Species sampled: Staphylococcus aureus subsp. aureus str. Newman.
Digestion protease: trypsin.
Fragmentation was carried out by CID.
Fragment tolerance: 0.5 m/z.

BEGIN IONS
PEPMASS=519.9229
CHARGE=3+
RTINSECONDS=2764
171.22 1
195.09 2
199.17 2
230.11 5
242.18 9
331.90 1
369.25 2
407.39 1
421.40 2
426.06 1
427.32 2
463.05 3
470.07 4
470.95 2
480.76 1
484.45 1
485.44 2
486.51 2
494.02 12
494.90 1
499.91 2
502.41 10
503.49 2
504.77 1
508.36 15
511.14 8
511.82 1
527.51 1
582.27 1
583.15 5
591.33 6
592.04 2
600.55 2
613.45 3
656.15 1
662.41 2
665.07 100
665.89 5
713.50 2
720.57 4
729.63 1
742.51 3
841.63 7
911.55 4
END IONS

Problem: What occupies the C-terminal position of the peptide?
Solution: K (lysine).

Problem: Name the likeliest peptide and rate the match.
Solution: TQFQEYVHQQNK[Label:13C(6)15N(2)]
Assignment confidence: 0.99

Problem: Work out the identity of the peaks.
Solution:
  230.11 b2
  463.05 y7^2
  486.51 y11^3
  508.36 b8-H2O^2 or y4-NH3
  591.33 y9^2
  665.07 y10^2